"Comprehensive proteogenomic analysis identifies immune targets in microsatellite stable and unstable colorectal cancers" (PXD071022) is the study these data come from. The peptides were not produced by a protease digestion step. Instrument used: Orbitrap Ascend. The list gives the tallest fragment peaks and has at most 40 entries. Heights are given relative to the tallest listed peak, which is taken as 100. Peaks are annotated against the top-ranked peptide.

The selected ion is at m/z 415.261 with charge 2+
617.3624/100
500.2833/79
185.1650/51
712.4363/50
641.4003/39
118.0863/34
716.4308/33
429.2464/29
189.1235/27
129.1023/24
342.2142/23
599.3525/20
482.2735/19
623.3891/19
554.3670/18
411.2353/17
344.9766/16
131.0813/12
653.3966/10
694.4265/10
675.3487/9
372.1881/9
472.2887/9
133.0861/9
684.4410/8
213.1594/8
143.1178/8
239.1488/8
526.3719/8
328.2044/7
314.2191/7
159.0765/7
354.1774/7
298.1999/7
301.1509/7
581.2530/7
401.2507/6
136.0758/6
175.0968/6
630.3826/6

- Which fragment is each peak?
  y1 +V	118.0863
y2 +A	189.1235
y7	617.3624
y8 +V	716.4308
b2 +LV	213.1594
b6	554.3670
b7 +S	641.4003
b8 +A	712.4363
y7-H2O	599.3525
b7-H2O	623.3891
b8-H2O	694.4265
a2	185.1650
a6	526.3719
a8	684.4410
int SA-CO	131.0813
int SA	159.0765
int GGVS	301.1509
int VKGG	342.2142

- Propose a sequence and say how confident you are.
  {"LVKGGVSAV": "99%"}

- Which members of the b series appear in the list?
  b2, b6, b7 and b8.